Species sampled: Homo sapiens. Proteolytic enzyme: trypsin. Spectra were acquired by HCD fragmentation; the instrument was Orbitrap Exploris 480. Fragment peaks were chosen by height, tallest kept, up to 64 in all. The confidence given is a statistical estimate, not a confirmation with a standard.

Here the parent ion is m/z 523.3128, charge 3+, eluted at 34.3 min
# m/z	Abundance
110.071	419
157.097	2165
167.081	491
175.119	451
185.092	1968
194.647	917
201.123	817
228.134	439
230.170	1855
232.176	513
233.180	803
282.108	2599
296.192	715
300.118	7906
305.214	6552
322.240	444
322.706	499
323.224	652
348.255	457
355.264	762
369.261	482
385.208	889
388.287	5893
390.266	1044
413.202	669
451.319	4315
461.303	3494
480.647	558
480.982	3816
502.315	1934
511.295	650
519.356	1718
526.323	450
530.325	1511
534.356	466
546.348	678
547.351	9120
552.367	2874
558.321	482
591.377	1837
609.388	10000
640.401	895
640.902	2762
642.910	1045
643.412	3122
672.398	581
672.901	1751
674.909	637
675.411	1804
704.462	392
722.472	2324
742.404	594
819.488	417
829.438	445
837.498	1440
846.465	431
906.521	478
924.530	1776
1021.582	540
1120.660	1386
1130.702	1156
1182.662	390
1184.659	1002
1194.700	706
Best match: NK[+304.2071]PSDLGTK[+304.2071]
Probability: 0.99
Mods: a TMTpro tag on K2 and a TMTpro tag on K9
Theoretical neutral mass: 1566.9227 Da
Precursor mass error: -3.9 ppm
Explained intensity: 54%
Bonds covered: 7 of 8
Taxon: Homo sapiens
Residues whose order the peaks leave open: N1-K2
What each peak is:
- 282.108: internal-PSD-H2O
- 296.192: y3-H2O++
- 300.118: internal-PSD
- 305.214: cleaved tag
- 322.706: b3++
- 413.202: internal-PSDL
- 451.319: y1
- 511.295: y7++
- 519.356: a2
- 530.325: b2-NH3
- 534.356: y2-H2O
- 547.351: b2
- 552.367: y2
- 591.377: y3-H2O
- 609.388: y3
- 704.462: y4-H2O
- 722.472: y4
- 819.488: y5-H2O
- 829.438: b5-NH3
- 837.498: y5
- 846.465: b5
- 906.521: y6-H2O
- 924.530: y6
- 1021.582: y7